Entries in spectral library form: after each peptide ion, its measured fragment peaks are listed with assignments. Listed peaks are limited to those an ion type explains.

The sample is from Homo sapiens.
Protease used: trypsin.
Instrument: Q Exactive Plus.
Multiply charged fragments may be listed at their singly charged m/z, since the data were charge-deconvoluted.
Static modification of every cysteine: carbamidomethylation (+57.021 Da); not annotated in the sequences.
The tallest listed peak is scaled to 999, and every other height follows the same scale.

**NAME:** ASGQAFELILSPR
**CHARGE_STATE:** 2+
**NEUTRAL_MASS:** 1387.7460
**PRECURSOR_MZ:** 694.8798
101.07	60 <immonium Q>
120.08	81 <immonium F>
131.08	76 <a2>
159.08	208 <b2>
175.12	82 <y1>
186.09	150 <int GQ>
198.09	59 <b3-18>
199.18	147 <int LI-28>
200.10	25 <int QA>
216.10	36 <b3>
227.18	77 <int LI>
257.12	88 <int GQA>
272.17	209 <y2>
273.12	151 <int SGQ>
326.15	55 <b4-18>
344.16	245 <b4>
359.20	577 <y3>
397.18	43 <b5-18>
398.17	54 <b5-17>
415.19	150 <b5>
472.29	359 <y4>
562.26	37 <b6>
585.37	410 <y5>
685.88	54 <precursor-18(2+)>
691.30	47 <b7>
698.46	477 <y6>
804.39	52 <b8>
827.50	711 <y7>
974.57	999 <y8>
1045.60	901 <y9>
1155.65	74 <y10-18>
1173.66	46 <y10>
1230.68	89 <y11>
ID confidence: 99%

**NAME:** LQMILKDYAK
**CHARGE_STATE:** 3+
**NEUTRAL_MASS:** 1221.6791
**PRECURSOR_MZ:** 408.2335
104.05	45 <immonium M>
129.10	246 <y1-18>
130.09	111 <y1-17>
136.08	48 <immonium Y>
147.11	166 <y1>
199.18	407 <int IL-28>
217.14	228 <int MI-28>
218.15	53 <y2>
225.12	52 <b2-17>
227.18	129 <int IL>
232.11	23 <int QM-28>
242.15	149 <b2>
242.19	18 <int LK>
245.13	72 <int MI>
260.11	39 <int QM>
312.67	19 <y5(2+)>
350.14	13 <int DYA>
356.16	63 <b3-17>
373.19	75 <b3>
381.21	115 <y3>
402.56	41 <precursor-17(3+)>
469.25	15 <b4-17>
478.23	27 <y4-18>
496.24	150 <y4>
546.30	305 <y9-18(2+)>
606.33	23 <y5-18>
624.33	184 <y5>
737.42	459 <y6>
850.50	266 <y7>
981.54	431 <y8>
1092.58	999 <y9-17>
1109.60	152 <y9>
1222.68	95 <precursor>
ID confidence: 99%

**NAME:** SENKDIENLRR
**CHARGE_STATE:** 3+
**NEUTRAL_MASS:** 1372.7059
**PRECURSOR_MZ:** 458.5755
175.12	101 <y1>
189.09	193 <a2>
217.08	149 <b2>
279.68	47 <y4(2+)>
600.31	40 <b10(2+)>
800.47	344 <y6>
1043.60	219 <y8>
1140.61	225 <y9-17>
1157.64	999 <y9>
1268.67	182 <y10-18>
1286.68	128 <y10>
ID confidence: 98%

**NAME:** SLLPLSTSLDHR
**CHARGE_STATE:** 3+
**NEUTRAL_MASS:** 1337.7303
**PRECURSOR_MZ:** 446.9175
173.13	762 <a2>
175.12	59 <y1>
183.15	363 <int LP-28>
201.12	535 <b2>
211.14	195 <int LP>
280.17	16 <int PLS-18>
294.17	14 <y2-18>
298.18	58 <int PLS>
312.18	434 <y2>
314.21	38 <b3>
324.23	12 <int LLP>
411.26	13 <b4>
427.20	45 <y3>
540.29	39 <y4>
627.32	109 <y5>
728.37	143 <y6>
797.39	32 <y7-18>
798.38	17 <y7-17>
815.40	630 <y7>
910.47	25 <y8-18>
928.48	293 <y8>
1007.53	106 <y9-18>
1025.54	999 <y9>
1120.61	19 <y10-18>
1138.62	226 <y10>
ID confidence: 99%